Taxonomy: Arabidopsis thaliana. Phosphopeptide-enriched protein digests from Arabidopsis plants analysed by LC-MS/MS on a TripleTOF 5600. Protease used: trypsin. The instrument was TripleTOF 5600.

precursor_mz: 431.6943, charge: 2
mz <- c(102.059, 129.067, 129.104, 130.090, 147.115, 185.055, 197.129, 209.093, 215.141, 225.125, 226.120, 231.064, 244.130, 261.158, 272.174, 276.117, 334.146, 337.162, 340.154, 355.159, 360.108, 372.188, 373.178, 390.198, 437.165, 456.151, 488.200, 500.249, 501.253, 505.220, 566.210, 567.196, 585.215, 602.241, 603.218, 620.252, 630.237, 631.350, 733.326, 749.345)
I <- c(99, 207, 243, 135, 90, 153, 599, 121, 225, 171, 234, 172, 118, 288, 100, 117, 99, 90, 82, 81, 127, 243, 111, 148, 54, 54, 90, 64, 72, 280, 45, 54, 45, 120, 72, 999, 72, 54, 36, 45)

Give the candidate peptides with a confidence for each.
  EIDDENK - secure

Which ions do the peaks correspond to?
147.115 y1, 215.141 a2, 225.125 b2-H2O, 244.130 y2-NH3, 261.158 y2, 340.154 b3-H2O, 372.188 y3-H2O, 373.178 y3-NH3, 390.198 y3, 488.200 y4-NH3, 505.220 y4, 602.241 b5, 603.218 y5-NH3, 620.252 y5, 733.326 y6

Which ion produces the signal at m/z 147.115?
It is y1 at m/z 147.115: the last residue (K), charge 1+.

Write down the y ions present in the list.
y1, y2, y3, y4, y5 and y6.

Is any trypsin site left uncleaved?
None.

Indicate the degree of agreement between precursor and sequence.
By calculation the m/z is 431.6931, which means an error of +2.8 ppm.